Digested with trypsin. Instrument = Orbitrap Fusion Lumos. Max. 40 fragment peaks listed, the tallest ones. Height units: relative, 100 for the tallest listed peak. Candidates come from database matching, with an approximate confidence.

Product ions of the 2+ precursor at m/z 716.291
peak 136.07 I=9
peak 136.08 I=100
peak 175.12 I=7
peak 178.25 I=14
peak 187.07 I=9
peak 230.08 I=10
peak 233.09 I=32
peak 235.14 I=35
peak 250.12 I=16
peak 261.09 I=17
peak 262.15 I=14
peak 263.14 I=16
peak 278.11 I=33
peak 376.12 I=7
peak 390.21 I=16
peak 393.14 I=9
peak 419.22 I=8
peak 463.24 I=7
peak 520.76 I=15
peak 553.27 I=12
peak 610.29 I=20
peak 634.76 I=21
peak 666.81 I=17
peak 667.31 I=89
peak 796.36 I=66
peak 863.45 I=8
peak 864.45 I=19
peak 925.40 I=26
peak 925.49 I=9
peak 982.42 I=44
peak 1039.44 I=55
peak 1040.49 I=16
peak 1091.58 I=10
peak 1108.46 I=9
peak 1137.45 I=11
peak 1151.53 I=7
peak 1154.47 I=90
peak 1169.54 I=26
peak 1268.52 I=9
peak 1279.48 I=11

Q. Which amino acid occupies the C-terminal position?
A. That is arginine (R).

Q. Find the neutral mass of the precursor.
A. Computed: 1430.567 Da. Method: (m/z − 1.00728) × 2.

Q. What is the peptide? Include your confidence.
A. {"YNN[Deamidated]GGEEGGYQSR": 0.99}

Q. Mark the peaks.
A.
imm(Y)	136.08
y11	1154.47
y6	667.31
y7	796.36
y10	1039.44
y9	982.42
b2	278.11
y8	925.40
y12²⁺	634.76
y5	610.29
b2-NH3	261.09
a2	250.12
y3	390.21
y2	262.15
y4	553.27
y11-NH3	1137.45
internal-NN[Deamidated]	230.08
y12	1268.52
b3	393.14
internal-GE	187.07
y1	175.12
b3-NH3	376.12